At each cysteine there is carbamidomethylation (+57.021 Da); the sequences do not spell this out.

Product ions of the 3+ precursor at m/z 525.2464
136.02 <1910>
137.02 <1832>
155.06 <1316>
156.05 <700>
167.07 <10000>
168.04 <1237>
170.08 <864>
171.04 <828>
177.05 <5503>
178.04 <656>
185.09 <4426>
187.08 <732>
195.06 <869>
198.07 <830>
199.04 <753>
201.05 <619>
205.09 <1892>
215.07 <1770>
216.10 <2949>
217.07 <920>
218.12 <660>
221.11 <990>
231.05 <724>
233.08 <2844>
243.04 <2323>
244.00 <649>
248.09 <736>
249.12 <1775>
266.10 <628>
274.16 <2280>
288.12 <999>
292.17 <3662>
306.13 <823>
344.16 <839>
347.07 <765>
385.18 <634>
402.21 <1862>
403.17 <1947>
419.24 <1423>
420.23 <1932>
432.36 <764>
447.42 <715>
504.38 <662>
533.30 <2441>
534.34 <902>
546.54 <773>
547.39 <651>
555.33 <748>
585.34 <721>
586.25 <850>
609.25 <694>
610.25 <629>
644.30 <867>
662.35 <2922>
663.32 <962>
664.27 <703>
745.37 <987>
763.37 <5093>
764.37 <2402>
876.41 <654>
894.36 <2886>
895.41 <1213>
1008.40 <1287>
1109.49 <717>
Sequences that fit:
1) EMGFTNMTEIQHK(+8.01) (prob. 99%)
Modifications: a heavy SILAC label on K13 | Calculated mass: 1572.7156 Da | Precursor mass error: +1.1 ppm | Share of listed intensity explained: 42% | Bonds covered: 9 of 12 | Organism: Homo sapiens | Order not shown by the fragments: E1-F4
Fragment annotation:
136.02 <1910> [?]
137.02 <1832> [?]
155.06 <1316> [y1]
156.05 <700> [?]
167.07 <10000> [?]
168.04 <1237> [?]
170.08 <864> [?]
171.04 <828> [?]
177.05 <5503> [?]
178.04 <656> [?]
185.09 <4426> [?]
187.08 <732> [?]
195.06 <869> [?]
198.07 <830> [?]
199.04 <753> [?]
201.05 <619> [?]
205.09 <1892> [?]
215.07 <1770> [?]
216.10 <2949> [?]
217.07 <920> [?]
218.12 <660> [?]
221.11 <990> [?]
231.05 <724> [?]
233.08 <2844> [a2]
243.04 <2323> [b2-H2O]
244.00 <649> [?]
248.09 <736> [?]
249.12 <1775> [?]
266.10 <628> [?]
274.16 <2280> [y2-H2O]
288.12 <999> [?]
292.17 <3662> [y2]
306.13 <823> [?]
344.16 <839> [?]
347.07 <765> [?]
385.18 <634> [?]
402.21 <1862> [y3-H2O]
403.17 <1947> [y3-NH3]
419.24 <1423> [?]
420.23 <1932> [y3]
432.36 <764> [?]
447.42 <715> [?]
504.38 <662> [?]
533.30 <2441> [y4]
534.34 <902> [y4 isotope]
546.54 <773> [?]
547.39 <651> [?]
555.33 <748> [y9++]
585.34 <721> [?]
586.25 <850> [?]
609.25 <694> [?]
610.25 <629> [?]
644.30 <867> [y5-H2O]
662.35 <2922> [y5]
663.32 <962> [y5 isotope]
664.27 <703> [?]
745.37 <987> [y6-H2O]
763.37 <5093> [y6]
764.37 <2402> [y6 isotope]
876.41 <654> [y7-H2O]
894.36 <2886> [y7]
895.41 <1213> [y7 isotope]
1008.40 <1287> [y8]
1109.49 <717> [y9]

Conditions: Organism(s): Homo sapiens. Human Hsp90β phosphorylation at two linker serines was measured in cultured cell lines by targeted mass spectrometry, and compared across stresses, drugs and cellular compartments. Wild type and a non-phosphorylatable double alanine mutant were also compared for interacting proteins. The instrument used was Orbitrap Fusion. MS2 resolution: low (0.5 m/z tolerance).